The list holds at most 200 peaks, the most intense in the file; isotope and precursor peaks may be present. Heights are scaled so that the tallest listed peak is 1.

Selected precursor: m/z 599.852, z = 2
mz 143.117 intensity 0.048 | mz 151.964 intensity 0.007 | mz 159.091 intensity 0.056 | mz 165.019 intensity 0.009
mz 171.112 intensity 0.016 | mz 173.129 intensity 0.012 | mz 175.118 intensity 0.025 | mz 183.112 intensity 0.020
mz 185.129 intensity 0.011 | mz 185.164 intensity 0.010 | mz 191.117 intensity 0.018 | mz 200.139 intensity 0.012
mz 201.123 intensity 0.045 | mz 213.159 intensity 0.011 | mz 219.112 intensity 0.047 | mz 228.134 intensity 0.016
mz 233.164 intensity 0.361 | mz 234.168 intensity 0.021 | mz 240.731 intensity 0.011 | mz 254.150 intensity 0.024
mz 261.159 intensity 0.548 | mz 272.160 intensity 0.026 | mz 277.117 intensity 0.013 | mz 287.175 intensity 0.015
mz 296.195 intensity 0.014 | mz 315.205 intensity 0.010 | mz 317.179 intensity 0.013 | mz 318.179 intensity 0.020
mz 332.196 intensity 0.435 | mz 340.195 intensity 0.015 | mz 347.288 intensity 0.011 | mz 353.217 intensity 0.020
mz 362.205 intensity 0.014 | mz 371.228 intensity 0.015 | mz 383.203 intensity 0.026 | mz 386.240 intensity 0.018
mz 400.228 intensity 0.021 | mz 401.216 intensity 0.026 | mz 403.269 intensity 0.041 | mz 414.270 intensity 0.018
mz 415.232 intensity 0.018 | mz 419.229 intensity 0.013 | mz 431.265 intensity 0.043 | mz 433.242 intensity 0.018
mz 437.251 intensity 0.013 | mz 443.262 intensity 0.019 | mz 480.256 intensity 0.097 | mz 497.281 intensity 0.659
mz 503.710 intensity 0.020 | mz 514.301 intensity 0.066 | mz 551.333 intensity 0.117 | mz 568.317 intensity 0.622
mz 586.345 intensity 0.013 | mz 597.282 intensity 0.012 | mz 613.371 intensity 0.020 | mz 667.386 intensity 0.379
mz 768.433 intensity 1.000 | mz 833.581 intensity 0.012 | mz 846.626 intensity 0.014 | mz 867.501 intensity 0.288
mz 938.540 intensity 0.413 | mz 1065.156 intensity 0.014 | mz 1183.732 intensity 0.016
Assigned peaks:
internal AV-CO: 143.117
internal AV: 171.112
internal VT-CO: 173.129
y1: 175.118
internal VT-H2O: 183.112
internal FA-CO: 191.117
internal VT: 201.123
internal FA: 219.112
a2: 233.164
a2 isotope: 234.168
internal AVT-H2O: 254.150
b2: 261.159
internal AVT: 272.160
internal FAV: 318.179
b3: 332.196
internal AVTV: 371.228
y4-NH3: 383.203
y4: 400.228
a4: 403.269
internal FAVT: 419.229
b4: 431.265
y5-NH3: 480.256
y5: 497.281
b5-H2O: 514.301
y6: 568.317
b6-H2O: 613.371
y7: 667.386
y8: 768.433
y9: 867.501
y10: 938.540
Candidate: LFAVTVAPPGAR
How sure: near certain
Alternatives: none
Mods: none; Molecular formula: C56H91N15O14; Calculated mass: 1197.6870 Da; Bonds covered: 8 of 11; From protein: Heterogeneous nuclear ribonucleoprotein U (HNRNPU, Q00839); Residues: 193-204; Species: Homo sapiens; Stretches of unproven order: L1-F2, P9-A11

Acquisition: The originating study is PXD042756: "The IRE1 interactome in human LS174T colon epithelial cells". The analysed material came from Homo sapiens. Sample conditions: strain: LS174T; material: colon epithelial cell line. The enzyme used for digestion was trypsin. Spectra were acquired on Q Exactive. Fragments with a clear isotope pattern were recalculated as singly charged ions.